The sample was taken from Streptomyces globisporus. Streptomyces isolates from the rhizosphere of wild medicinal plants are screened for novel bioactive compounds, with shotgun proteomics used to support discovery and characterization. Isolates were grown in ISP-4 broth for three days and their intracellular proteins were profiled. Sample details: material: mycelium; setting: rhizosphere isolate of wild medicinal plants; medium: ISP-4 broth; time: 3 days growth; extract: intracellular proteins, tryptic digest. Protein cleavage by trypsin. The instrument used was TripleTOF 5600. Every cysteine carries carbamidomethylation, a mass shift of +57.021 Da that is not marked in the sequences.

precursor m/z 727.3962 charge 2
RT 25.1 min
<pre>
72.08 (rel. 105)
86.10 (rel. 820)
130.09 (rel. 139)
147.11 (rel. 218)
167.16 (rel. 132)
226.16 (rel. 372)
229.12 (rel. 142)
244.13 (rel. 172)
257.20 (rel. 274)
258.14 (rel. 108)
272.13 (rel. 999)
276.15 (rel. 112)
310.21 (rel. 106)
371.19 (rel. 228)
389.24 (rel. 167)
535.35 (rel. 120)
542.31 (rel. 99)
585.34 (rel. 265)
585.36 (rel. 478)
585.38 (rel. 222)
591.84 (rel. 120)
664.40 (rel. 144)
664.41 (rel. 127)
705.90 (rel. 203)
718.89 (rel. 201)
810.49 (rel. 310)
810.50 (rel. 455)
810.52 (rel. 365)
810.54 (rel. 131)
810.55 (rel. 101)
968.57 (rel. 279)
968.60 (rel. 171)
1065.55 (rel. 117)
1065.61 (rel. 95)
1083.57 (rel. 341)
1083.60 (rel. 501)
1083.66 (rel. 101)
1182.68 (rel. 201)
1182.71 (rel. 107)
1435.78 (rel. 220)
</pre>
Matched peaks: y1 +K = 147.11, y2 +E = 276.15, y3 +L = 389.24, y5 +PV = 585.36, y7 +PK = 810.50, y9 +GT = 968.57, y10 +D = 1083.60, y10^2+ = 542.31, y11 +V = 1182.68, y11^2+ = 591.84, b2 +[Carbamyl]-DL = 272.13, b3 +V = 371.19, b10 = 1065.55, y1-17 = 130.09, y2-18 = 258.14, y10-18 = 1065.61, parent-17^2+ = 718.89, int(PK) = 226.16, int(PVL) = 310.21, int(PKPVLE) = 664.40, immonium L/I = 86.10
Matches: {"[Carbamyl]-DLVDGTPKPVLEK": 0.80}
Observed mass: 1452.778 Da